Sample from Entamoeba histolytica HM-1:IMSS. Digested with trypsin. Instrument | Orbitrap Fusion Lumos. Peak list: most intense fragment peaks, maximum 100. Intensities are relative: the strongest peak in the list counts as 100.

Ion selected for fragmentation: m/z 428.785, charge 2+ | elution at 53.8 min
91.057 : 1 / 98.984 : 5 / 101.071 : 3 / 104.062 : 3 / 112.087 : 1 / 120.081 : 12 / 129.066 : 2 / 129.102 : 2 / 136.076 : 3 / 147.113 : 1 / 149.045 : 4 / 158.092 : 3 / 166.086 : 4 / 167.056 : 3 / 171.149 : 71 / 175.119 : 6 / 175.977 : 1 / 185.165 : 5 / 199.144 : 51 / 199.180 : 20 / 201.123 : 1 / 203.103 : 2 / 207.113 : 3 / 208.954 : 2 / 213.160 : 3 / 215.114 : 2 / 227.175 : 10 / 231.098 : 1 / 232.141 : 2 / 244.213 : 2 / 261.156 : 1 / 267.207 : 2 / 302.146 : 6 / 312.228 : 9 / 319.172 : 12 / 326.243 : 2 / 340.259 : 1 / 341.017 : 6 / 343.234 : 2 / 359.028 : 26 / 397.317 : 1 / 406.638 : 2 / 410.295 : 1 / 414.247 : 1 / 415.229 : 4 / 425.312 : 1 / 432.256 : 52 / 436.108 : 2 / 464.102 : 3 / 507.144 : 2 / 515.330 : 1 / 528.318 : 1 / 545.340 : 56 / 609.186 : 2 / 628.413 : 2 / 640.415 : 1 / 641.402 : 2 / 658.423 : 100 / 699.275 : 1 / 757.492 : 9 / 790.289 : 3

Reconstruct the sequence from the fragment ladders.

Neutral mass 855.555 Da (precursor m/z 428.785, 2+).

y ladder from the C-terminus, baseline water + proton = 19.018:
y1 175.119: +156.101 = R
y2 232.141: +57.022 = G
y3 319.172: +87.031 = S
y4 432.256: +113.084 = L/I
y5 545.340: +113.084 = L/I
y6 658.423: +113.083 = L/I
y7 757.492: +99.069 = V
Subtracting the last y ion from MH+: 99.07 = V

b series read N-terminus first; origin at a proton (1.007):
b2 199.144: +198.137 = possibly V + V
b3 312.228: +113.084 = L/I
b4 425.312: +113.084 = L/I

The peptide that matches is VVIILSGR, with a calculated mass of 855.554 Da. The masses do not tell L from I, so that choice is not read from the ladders.

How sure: firm
Peak identities:
175.119 y1
232.141 y2
319.172 y3
432.256 y4
545.340 y5
658.423 y6
757.492 y7
199.144 b2
312.228 b3
425.312 b4
158.092 y1-NH3
215.114 y2-NH3
302.146 y3-NH3
414.247 y4-H2O
415.229 y4-NH3
528.318 y5-NH3
640.415 y6-H2O
641.402 y6-NH3
171.149 a2
397.317 a4
185.165 VI-CO internal
199.180 II-CO internal
201.123 LS internal
213.160 VI internal
227.175 II internal
326.243 VII internal
340.259 IIL internal
112.087 Imm-R-NH3